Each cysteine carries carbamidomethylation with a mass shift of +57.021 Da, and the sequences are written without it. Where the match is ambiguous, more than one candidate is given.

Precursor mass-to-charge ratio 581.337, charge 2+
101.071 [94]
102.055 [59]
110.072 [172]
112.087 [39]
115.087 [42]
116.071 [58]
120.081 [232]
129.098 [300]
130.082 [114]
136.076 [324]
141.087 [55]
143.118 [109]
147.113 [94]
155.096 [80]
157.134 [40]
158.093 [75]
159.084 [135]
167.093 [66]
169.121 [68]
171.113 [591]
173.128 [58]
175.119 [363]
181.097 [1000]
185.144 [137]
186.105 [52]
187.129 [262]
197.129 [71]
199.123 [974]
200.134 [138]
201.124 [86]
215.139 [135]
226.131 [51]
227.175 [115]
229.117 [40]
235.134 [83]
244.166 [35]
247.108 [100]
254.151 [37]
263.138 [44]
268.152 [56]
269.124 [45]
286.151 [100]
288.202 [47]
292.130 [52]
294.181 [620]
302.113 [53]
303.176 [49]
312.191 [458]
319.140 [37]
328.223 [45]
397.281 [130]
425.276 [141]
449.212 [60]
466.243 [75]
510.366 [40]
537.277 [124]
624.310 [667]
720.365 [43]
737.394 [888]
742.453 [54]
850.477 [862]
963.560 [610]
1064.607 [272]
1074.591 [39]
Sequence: PTIILSAYQR 99%
Formula: C53H88N14O15 | Calculated monoisotopic mass: 1160.6554 Da | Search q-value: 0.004 | From protein: Nuclear pore complex protein Nup88 (NUP88, Q99567) | Residues: 702-711 | Precursor neutral mass: 1160.659 Da | Residues the ladder does not order: none
Fragment ions:
m/z 175.119: y1
m/z 303.176: y2
m/z 466.243: y3
m/z 537.277: y4
m/z 624.310: y5
m/z 737.394: y6
m/z 850.477: y7
m/z 963.560: y8
m/z 1064.607: y9
m/z 312.191: b3
m/z 425.276: b4
m/z 158.093: y1-17
m/z 286.151: y2-17
m/z 449.212: y3-17
m/z 720.365: y6-17
m/z 181.097: b2-18
m/z 294.181: b3-18
m/z 171.113: a2
m/z 397.281: a4
m/z 173.128: internal LS-28
m/z 197.129: internal TI-18
m/z 201.124: internal LS
m/z 215.139: internal TI
m/z 227.175: internal II
m/z 292.130: internal YQ
m/z 328.223: internal TII
m/z 101.071: Imm-Q
m/z 112.087: Imm-R-17
m/z 136.076: Imm-Y

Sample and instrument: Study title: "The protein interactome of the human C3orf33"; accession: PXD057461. Origin (species): Homo sapiens. The study maps the protein interaction partners of the poorly characterised human protein C3orf33. U2OS cells stably expressing C3orf33 with an N-terminal or C-terminal 3xFlag tag were used for anti-Flag affinity purification followed by mass spectrometry. The sample: strain: U2OS; material: cells; genotype: stable expression of 3xFlag-tagged C3orf33; treatment: anti-Flag affinity purification; medium: DMEM high glucose with 10% FBS; extract: anti-Flag bead eluate (3xFlag peptide competition). The digestion used trypsin. The experiment used Q Exactive as its mass spectrometer.